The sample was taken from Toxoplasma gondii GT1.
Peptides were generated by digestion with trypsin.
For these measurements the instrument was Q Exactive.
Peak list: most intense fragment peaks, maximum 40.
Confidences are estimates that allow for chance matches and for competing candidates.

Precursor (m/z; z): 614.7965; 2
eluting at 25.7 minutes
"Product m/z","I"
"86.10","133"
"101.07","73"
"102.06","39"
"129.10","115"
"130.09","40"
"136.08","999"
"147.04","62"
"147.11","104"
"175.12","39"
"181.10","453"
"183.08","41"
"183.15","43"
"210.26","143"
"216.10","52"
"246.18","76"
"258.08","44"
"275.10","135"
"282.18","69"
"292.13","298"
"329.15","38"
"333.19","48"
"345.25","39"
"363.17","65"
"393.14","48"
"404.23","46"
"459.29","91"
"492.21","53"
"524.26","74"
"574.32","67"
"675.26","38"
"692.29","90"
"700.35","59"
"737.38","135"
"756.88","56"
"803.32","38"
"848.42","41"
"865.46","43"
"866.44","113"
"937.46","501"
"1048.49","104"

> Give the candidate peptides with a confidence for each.
YQAEYDNVVK
P(correct): 0.99

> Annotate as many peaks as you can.
imm(Q) (101.07), imm(E) (102.06), y1-H2O (129.10), y1-NH3 (130.09), imm(Y) (136.08), y1 (147.11), y2 (246.18), b2-NH3 (275.10), b2 (292.13), int(QAE) (329.15), y3 (345.25), b3 (363.17), int(YDN) (393.14), y4 (459.29), b4 (492.21), y9-H2O++ (524.26), y5 (574.32), y6 (737.38), y7-H2O (848.42), y8 (937.46), y9-NH3 (1048.49)

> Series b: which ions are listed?
b2, b3 and b4.